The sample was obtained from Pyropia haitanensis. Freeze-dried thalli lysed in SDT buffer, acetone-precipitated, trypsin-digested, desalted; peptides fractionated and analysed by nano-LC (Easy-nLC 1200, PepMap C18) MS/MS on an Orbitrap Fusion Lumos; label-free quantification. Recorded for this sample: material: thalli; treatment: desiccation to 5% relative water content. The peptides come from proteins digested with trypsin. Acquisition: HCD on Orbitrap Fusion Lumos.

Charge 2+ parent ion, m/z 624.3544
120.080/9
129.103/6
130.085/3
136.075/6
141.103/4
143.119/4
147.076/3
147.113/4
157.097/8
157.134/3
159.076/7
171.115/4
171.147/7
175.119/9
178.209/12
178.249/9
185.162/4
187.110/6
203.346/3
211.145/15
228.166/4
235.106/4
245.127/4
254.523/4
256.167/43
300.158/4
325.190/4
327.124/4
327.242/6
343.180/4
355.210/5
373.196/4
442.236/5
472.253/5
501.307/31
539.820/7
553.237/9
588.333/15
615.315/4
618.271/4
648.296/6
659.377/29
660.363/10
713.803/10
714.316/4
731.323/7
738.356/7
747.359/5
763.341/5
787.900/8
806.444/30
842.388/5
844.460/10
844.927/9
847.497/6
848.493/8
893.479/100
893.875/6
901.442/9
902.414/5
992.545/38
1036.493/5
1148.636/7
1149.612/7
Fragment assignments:
y1+: 147.113
y5+: 501.307
y6+: 588.333
y7+: 659.377
y8+: 806.444
y9+: 893.479
y10+: 992.545
y12+: 1148.636
b2+: 157.097
b3+: 256.167
b7+: 660.363
b9+: 844.460
y1-NH3+: 130.085
a2+: 129.103
a3+: 228.166
AV-CO internal: 143.119
AS internal: 159.076
AV internal: 171.115
VS internal: 187.110
imm F: 120.080
Shortlist:
1. VGVVSFASPSAVK, probability 0.99
Mods: none
Molecular formula: C57H94N14O17
Theoretical neutral mass: 1246.6921 Da
Precursor error: +1.7 ppm
Backbone bonds with an ion: 10 of 12
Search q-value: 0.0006
Neutral mass: 1246.694 Da
Cleavage: one end was not made by the enzyme
Residues the ladder does not order: S10-V12